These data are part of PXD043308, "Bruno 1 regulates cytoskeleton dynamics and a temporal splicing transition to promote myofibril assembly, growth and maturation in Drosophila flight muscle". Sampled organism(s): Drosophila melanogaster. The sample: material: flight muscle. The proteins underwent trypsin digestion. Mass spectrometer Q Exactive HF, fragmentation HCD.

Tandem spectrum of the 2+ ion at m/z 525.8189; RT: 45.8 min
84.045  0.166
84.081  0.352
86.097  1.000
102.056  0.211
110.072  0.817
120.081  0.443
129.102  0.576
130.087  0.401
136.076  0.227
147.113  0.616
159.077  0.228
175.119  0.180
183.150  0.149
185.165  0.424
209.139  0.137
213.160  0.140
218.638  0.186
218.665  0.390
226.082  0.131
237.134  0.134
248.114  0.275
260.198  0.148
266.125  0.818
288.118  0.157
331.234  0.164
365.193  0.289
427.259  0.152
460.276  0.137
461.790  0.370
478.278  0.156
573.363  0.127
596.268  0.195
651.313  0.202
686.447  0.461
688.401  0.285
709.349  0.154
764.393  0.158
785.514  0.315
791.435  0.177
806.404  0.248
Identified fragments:
  147.113 y1
  260.198 y2
  331.234 y3
  460.276 y4
  573.363 y5
  686.447 y6
  785.514 y7
  461.790 y8^2
  266.125 b3
  365.193 b4
  478.278 b5
  791.435 b8
  129.102 y1-H2O
  130.087 y1-NH3
  248.114 b3-H2O
  185.165 int VL-CO
  209.139 int HV-CO
  213.160 int VL
  237.134 int HV
  84.045 imm E-H2O
  84.081 imm K-NH3
  86.097 imm L/I
  102.056 imm E
  110.072 imm H
Proposed sequence: GAHVLIEALK [99%]
Mods: none
Elemental formula: C48H83N13O13
Error: -0.1 ppm
Intensity explained: 71%
Cleavages seen: 8 of 9
Organism: Drosophila melanogaster
Order not shown by the fragments: G1-A2